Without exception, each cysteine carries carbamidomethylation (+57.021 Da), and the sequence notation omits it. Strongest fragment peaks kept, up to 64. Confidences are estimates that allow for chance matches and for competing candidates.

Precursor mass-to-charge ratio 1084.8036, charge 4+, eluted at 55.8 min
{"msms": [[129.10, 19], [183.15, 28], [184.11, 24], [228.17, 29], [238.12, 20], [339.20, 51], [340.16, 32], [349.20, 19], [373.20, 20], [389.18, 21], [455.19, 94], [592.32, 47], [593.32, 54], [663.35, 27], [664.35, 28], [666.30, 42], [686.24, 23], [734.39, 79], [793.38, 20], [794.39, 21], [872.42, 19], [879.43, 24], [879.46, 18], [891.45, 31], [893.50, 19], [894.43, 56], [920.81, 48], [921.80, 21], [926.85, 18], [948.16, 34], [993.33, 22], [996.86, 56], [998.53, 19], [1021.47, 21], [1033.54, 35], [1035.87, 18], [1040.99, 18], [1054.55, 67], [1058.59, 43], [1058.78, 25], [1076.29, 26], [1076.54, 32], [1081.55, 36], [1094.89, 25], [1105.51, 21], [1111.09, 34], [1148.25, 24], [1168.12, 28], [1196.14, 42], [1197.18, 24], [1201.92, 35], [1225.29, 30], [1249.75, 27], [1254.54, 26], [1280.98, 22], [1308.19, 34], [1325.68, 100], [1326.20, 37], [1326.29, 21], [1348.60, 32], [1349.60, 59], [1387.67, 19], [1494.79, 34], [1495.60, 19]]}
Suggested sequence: unidentified

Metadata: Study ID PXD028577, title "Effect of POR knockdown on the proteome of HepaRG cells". Source organism: Homo sapiens. The proteins were cleaved with trypsin. Analysis was carried out on 6550 iFunnel Q-TOF LC/MS.